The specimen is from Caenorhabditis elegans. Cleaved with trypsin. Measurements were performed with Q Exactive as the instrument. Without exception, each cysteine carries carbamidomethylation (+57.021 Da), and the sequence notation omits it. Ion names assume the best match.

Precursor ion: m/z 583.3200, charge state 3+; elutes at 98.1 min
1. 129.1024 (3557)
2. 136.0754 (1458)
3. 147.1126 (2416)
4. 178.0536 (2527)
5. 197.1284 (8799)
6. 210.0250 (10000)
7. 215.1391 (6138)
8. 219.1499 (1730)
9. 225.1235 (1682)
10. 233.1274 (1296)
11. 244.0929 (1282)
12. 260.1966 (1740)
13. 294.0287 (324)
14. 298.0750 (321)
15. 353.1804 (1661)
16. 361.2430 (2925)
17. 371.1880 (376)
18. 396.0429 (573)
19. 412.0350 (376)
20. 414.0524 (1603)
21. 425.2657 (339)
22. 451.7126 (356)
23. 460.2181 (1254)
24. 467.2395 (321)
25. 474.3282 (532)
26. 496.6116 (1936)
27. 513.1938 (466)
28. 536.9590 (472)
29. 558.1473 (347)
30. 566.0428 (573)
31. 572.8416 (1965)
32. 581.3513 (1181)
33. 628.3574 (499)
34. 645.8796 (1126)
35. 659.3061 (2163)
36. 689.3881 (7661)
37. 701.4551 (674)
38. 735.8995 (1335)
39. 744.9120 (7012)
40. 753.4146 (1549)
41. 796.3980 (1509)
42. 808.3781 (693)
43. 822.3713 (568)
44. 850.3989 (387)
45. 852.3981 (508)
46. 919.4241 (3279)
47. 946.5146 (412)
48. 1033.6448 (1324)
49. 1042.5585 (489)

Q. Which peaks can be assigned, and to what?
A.
mz,ion
147.1126,y1 +K
260.1966,y2 +L
361.2430,y3 +T
474.3282,y4 +I
701.4551,y6 +NL
1033.6448,y9 +GFK
581.3513,y10++ +Q
645.8796,y11++ +E
689.3881,y12++ +S
753.4146,y13++ +Q
371.1880,b3 +EIQ
919.4241,b8
129.1024,y1-H2O
572.8416,y10-NH3++
744.9120,y13-NH3++
225.1235,b2-H2O
353.1804,b3-H2O
215.1391,a2

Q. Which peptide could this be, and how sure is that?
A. EIQSEQGFKNLITLK (90%)

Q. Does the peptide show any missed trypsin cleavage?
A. The peptide has 1, after K9.